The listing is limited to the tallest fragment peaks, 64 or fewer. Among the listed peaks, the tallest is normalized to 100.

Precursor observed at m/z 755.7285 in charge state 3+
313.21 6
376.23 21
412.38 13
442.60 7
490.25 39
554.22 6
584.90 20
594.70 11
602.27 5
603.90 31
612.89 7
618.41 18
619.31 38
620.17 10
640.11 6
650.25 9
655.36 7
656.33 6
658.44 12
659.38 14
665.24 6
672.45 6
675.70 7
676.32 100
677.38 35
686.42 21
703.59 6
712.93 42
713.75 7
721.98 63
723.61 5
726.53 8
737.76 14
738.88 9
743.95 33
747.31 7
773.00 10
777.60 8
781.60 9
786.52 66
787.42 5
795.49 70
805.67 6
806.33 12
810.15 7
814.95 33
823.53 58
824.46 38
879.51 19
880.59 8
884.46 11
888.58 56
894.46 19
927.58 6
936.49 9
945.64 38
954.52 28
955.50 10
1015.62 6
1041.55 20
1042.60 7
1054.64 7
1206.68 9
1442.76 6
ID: NHTLALTETGSVFAFGENK(tmt)
Chance of being right: 99%
Alternatives: none close
Modified residues: a TMT 6/10/11-plex tag on K19
Calculated monoisotopic mass: 2264.1640 Da
Share of listed intensity explained: 73%
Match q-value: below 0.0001
Protein match: Protein RCC2 (RCC2, Q9P258)
Residues: 212-230
Neutral mass: 2264.164 Da
Stretches of unproven order: N1-L6, T7-V12
Assigned peaks:
376.23  y1
490.25  y2
619.31  y3
676.32  y4
823.53  y5
412.38  y5 2+
894.46  y6
1041.55  y7
650.25  b6
612.89  b12 2+
686.42  b13 2+
1442.76  b14
721.98  b14 2+
795.49  b15 2+
888.58  b17 2+
945.64  b18 2+
602.27  y3-NH3
659.38  y4-NH3
806.33  y5-NH3
554.22  b11-H2O 2+
603.90  b12-H2O 2+
712.93  b14-H2O 2+
786.52  b15-H2O 2+
814.95  b16-H2O 2+
879.51  b17-H2O 2+
936.49  b18-H2O 2+
620.17  y3 iso1
677.38  y4 iso1
824.46  y5 iso1
1042.60  y7 iso1

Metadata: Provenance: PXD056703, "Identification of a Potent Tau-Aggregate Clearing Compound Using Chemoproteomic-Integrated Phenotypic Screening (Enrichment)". Derived from Homo sapiens. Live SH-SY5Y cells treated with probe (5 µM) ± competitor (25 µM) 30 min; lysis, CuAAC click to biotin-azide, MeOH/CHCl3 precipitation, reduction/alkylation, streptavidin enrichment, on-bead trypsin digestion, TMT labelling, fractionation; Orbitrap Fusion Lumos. Sample details: strain: SH-SY5Y; material: cell lysate; extract: streptavidin enrichment of probe-labelled proteins. Proteolysis was carried out with trypsin. Instrument = Orbitrap Fusion Lumos; fragmentation = CID. Fragment masses are of low resolution, good to about 0.5 m/z.